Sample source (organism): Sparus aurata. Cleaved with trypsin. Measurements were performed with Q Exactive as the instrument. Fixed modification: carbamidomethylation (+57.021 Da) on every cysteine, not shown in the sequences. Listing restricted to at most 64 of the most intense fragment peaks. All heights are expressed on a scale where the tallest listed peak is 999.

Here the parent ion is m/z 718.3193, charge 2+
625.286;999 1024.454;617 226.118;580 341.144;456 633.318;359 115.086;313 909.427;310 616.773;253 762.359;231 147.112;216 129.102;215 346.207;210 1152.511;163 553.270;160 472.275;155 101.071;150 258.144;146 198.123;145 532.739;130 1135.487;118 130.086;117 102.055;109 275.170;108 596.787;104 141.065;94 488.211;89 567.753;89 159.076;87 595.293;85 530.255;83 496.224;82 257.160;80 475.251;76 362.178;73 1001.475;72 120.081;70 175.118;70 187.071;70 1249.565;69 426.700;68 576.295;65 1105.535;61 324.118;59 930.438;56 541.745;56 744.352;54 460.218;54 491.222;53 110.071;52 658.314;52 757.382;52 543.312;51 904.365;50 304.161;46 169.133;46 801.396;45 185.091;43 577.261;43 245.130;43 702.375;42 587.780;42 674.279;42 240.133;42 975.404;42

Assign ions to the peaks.
mz,ion
147.112,y1 +K
275.170,y2 +Q
346.207,y3 +A
475.251,y4 +E
576.295,y5 +T
633.318,y6 +G
762.359,y7 +E
909.427,y8 +F
1024.454,y9 +D
1152.511,y10 +Q
1249.565,y11 +P
625.286,y11++
187.071,b2 +AD
674.279,b6
129.102,y1-H2O
130.086,y1-NH3
257.160,y2-H2O
258.144,y2-NH3
744.352,y7-H2O
1135.487,y10-NH3
567.753,y10-H2O++
616.773,y11-NH3++
159.076,a2
198.123,int(PQ-CO)
226.118,int(PQ)
341.144,int(DPQ)
488.211,int(PQDF)
101.071,Imm-Q
102.055,Imm-E
120.081,Imm-F

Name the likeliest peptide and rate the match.
ADPQDFEGTEAQK, 99%
Probable second peptide in the scan: SRHDVQEETAAEEEAPVEK (3+), giving y4 472.275, b4 496.224, y5 543.312, b5 595.293, y7 801.396, y8 930.438, y9 1001.475